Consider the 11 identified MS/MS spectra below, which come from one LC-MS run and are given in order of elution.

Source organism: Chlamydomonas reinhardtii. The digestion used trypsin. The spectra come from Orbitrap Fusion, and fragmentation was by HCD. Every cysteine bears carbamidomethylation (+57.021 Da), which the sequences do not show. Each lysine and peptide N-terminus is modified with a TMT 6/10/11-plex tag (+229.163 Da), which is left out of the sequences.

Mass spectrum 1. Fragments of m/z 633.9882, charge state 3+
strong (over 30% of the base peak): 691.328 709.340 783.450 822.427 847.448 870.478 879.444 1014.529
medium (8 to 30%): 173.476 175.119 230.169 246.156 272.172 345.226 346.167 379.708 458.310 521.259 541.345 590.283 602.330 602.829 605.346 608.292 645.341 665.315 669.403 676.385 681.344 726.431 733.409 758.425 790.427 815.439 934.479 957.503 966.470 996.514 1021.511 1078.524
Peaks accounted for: {"175.12": "y1", "230.17": "intact tag", "246.16": "y2", "345.23": "y3", "458.31": "y4", "521.26": "b3", "541.35": "y5-CH4SO", "590.28": "b4-H2O", "605.35": "y5", "608.29": "b4", "645.34": "b5-CH4SO", "669.40": "y7-CH4SO", "676.39": "y6", "681.34": "y15-H2O^2", "691.33": "b5-H2O", "709.34": "b5", "726.43": "y8-CH4SO", "733.41": "y7", "758.43": "b6-CH4SO", "783.45": "y9-CH4SO", "790.43": "y8", "822.43": "b6", "847.45": "y9", "870.48": "y10-CH4SO", "879.44": "b7", "934.48": "y10", "966.47": "b8", "1014.53": "y12-CH4SO", "1021.51": "y11", "1078.52": "y12"}
Candidate peptides:
#1 SM[+15.9949]GSTLGSSGGGAM[+15.9949]LVAR (almost certain, 99%)
Explained intensity: 83% | Measured neutral mass: 1898.943 Da | Stretches of unproven order: S1-G3

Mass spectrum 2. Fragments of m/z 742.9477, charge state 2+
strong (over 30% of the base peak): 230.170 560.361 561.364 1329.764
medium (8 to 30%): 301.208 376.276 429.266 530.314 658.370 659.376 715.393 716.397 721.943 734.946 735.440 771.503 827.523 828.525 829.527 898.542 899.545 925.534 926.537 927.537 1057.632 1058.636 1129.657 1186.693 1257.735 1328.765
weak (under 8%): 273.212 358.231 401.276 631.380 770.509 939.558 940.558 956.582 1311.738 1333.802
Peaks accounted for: {"230.17": "intact tag", "273.21": "a1", "301.21": "b1", "358.23": "b2", "376.28": "y1", "401.28": "a3", "429.27": "b3", "530.31": "b4", "560.36": "y3", "658.37": "b5", "715.39": "b6", "770.51": "y5", "827.52": "y6", "925.53": "b8"}
Candidate peptides:
#1 AGATQGPLPSK (almost certain, 99%)
Explained intensity: 28% | Measured neutral mass: 1483.881 Da | Stretches of unproven order: P7-L8, P9-S10

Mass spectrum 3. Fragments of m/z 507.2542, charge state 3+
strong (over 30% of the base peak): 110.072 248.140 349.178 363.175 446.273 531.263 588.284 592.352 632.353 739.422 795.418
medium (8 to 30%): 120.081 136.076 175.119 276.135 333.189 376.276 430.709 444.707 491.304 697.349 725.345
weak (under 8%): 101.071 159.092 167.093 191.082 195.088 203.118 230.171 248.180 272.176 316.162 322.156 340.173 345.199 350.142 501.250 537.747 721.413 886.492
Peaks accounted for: {"110.07": "Imm-H", "136.08": "Imm-Y", "159.09": "Imm-W", "167.09": "int GH-CO", "175.12": "y1", "195.09": "int GH", "230.17": "intact tag", "316.16": "y3-NH3", "333.19": "y3", "345.20": "b1", "363.18": "b5^2", "444.71": "b6^2", "446.27": "y4", "501.25": "precursor-H2O^3", "531.26": "b3", "537.75": "b7^2", "588.28": "b4", "632.35": "y5", "697.35": "a5", "725.35": "b5", "795.42": "y6"}
Candidate peptides:
#1 DADGHYWITGR (almost certain, 99%)
Explained intensity: 60% | Measured neutral mass: 1518.741 Da | Stretches of unproven order: A2-D3, T9-G10

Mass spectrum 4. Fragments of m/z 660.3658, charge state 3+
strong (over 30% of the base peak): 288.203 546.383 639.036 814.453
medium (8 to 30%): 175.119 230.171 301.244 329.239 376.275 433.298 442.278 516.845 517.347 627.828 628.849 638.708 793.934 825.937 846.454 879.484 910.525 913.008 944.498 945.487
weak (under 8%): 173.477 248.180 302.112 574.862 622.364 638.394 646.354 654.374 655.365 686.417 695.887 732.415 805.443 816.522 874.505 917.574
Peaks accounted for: {"175.12": "y1", "230.17": "intact tag", "288.20": "y2", "301.24": "a1", "329.24": "b1", "622.36": "b7^2", "639.04": "precursor-CH4SO^3", "695.89": "b8^2", "793.93": "y12-CH4SO^2", "814.45": "int PKEET", "825.94": "y12^2", "846.45": "b11^2"}
Candidate peptides:
#1 VPKEETTM[+15.9949]VSDLR (highly likely, 90%)
Explained intensity: 55% | Measured neutral mass: 1978.076 Da | Stretches of unproven order: P2-T7, V9-D11

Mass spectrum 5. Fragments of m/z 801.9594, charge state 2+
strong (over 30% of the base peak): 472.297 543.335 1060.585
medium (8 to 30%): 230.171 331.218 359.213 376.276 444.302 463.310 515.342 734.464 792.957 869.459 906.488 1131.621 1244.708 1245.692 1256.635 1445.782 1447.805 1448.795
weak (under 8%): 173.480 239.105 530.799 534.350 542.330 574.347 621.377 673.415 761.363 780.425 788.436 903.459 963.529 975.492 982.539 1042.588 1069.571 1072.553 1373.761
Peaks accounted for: {"230.17": "intact tag", "331.22": "a1", "359.21": "b1", "376.28": "y1", "444.30": "a2", "463.31": "y2", "472.30": "b2", "515.34": "a3", "530.80": "y9^2", "534.35": "y3", "543.34": "b3", "621.38": "y4", "734.46": "y5", "792.96": "precursor-H2O^2", "869.46": "b7", "963.53": "y8", "982.54": "b8", "1060.59": "y9", "1069.57": "b9", "1131.62": "y10", "1244.71": "y11"}
Candidate peptides:
#1 ELAPGGDLSASK (almost certain, 99%)
Explained intensity: 74% | Measured neutral mass: 1601.904 Da | Stretches of unproven order: G5-D7

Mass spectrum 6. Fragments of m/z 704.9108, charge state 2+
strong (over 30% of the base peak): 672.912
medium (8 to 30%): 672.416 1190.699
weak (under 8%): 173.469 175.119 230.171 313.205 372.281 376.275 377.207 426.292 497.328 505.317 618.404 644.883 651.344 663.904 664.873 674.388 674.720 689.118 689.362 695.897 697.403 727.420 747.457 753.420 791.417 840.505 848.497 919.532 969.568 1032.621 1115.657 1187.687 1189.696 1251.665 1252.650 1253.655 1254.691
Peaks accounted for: {"230.17": "intact tag", "376.28": "y1", "377.21": "b1", "426.29": "b2-CH4SO", "497.33": "b3-CH4SO", "505.32": "y2", "618.40": "y3", "672.91": "precursor-CH4SO^2", "695.90": "precursor-H2O^2", "727.42": "b5-CH4SO", "747.46": "y4", "791.42": "b5", "840.51": "b6-CH4SO", "848.50": "y5", "919.53": "y6", "1032.62": "y7"}
Candidate peptides:
#1 M[+15.9949]IATEIEK (highly likely, 90%)
Explained intensity: 66% | Measured neutral mass: 1407.807 Da | Stretches of unproven order: none

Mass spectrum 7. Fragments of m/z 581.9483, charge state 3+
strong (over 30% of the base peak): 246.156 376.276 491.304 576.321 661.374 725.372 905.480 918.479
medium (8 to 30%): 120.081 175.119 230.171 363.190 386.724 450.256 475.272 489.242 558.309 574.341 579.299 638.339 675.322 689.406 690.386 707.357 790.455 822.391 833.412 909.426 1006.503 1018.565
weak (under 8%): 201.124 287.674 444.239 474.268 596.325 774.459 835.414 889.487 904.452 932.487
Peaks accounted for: {"120.08": "Imm-F", "175.12": "y1", "230.17": "intact tag", "450.26": "b2", "489.24": "y4", "579.30": "b3", "675.32": "y5", "707.36": "b4", "822.39": "y6", "835.41": "b5", "909.43": "y7"}
Candidate peptides:
#1 GYEQQSFWNAER (almost certain, 99%)
Explained intensity: 20% | Measured neutral mass: 1742.823 Da | Stretches of unproven order: G1-Y2, N9-E11
Further peaks fit a co-eluting peptide: SGTTLTDLSM[+15.9949]DK, charge 3, m/z 581.65; its peaks: y1 376.28, b3 475.27, y2 491.30, b4 576.32, y3 638.34, b5 689.41, y4 725.37, b6 790.46, b7 905.48, b8 1018.57

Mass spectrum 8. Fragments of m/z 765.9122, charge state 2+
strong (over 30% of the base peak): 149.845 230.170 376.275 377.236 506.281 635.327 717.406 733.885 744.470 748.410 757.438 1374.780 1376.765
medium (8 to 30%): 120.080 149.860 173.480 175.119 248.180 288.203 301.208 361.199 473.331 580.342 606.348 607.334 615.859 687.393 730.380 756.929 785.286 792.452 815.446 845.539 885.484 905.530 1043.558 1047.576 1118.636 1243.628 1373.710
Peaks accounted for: {"175.12": "y1", "230.17": "intact tag", "288.20": "y2", "885.48": "y8", "1243.63": "b10"}
Candidate peptides:
#1 GEVMPTVGQDLR (highly likely, 90%)
Explained intensity: 15% | Measured neutral mass: 1529.810 Da | Stretches of unproven order: G1-M4, P5-D10

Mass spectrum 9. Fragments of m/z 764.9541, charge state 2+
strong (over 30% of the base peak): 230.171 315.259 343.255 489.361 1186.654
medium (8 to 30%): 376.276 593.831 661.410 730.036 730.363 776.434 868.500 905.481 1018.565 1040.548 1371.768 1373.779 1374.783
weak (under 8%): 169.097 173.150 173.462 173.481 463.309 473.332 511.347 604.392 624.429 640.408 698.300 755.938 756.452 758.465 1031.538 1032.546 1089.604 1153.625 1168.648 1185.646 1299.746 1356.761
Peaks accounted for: {"169.10": "int PA", "230.17": "intact tag", "315.26": "a1", "343.26": "b1", "376.28": "y1", "489.36": "y2", "511.35": "b3", "593.83": "y9^2", "604.39": "y3", "624.43": "b4", "661.41": "y4", "776.43": "y5", "868.50": "b6", "905.48": "y6", "1018.57": "y7", "1040.55": "b8", "1089.60": "y8", "1153.63": "b9", "1168.65": "y9-H2O", "1186.65": "y9"}
Candidate peptides:
#1 LPALEDGDLK (almost certain, 99%)
Explained intensity: 75% | Measured neutral mass: 1527.894 Da | Stretches of unproven order: none

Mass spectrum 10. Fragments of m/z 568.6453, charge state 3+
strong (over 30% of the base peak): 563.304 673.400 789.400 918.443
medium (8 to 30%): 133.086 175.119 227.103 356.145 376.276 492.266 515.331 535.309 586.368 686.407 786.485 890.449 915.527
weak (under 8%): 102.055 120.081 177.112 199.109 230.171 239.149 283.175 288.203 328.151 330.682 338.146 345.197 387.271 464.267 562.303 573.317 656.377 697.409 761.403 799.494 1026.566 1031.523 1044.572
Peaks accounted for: {"102.06": "Imm-E", "120.08": "Imm-F", "175.12": "y1", "199.11": "int PE-CO", "227.10": "int PE", "230.17": "intact tag", "288.20": "y2", "345.20": "b1", "356.15": "int PEE", "387.27": "y3", "464.27": "a2", "492.27": "b2", "515.33": "y4", "535.31": "a3", "563.30": "b3", "586.37": "y5", "656.38": "y6-NH3", "673.40": "y6", "761.40": "a5", "786.49": "y7", "789.40": "b5", "890.45": "a6", "915.53": "y8", "918.44": "b6", "1026.57": "y9-H2O", "1031.52": "b7", "1044.57": "y9"}
Candidate peptides:
#1 DFAPEEISAQVLR (almost certain, 99%)
Explained intensity: 87% | Measured neutral mass: 1702.914 Da | Stretches of unproven order: none

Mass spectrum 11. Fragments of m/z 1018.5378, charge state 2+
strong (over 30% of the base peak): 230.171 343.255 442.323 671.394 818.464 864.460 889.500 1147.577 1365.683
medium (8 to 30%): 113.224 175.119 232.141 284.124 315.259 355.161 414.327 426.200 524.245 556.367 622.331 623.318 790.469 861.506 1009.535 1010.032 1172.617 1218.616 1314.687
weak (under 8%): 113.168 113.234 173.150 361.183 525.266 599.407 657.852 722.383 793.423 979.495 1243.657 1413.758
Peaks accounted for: {"175.12": "y1", "230.17": "intact tag", "232.14": "y2", "284.12": "int PAD", "315.26": "a1", "343.26": "b1", "355.16": "int APAD", "361.18": "y3", "414.33": "a2", "426.20": "int PADAA", "442.32": "b2", "524.25": "y4", "525.27": "int PADAAV", "556.37": "b3", "623.32": "y5", "671.39": "b4", "722.38": "y6", "790.47": "a5", "793.42": "y7", "818.46": "b5", "861.51": "a6", "864.46": "y8", "889.50": "b6", "979.50": "y9", "1009.54": "precursor-H2O^2", "1010.03": "precursor-NH3^2", "1147.58": "y11", "1172.62": "b9", "1218.62": "y12", "1243.66": "b10", "1314.69": "b11", "1365.68": "y13", "1413.76": "b12"}
Candidate peptides:
#1 LVNDFAPADAAVVYEGR (almost certain, 99%)
Explained intensity: 95% | Measured neutral mass: 2035.061 Da | Stretches of unproven order: P7-A8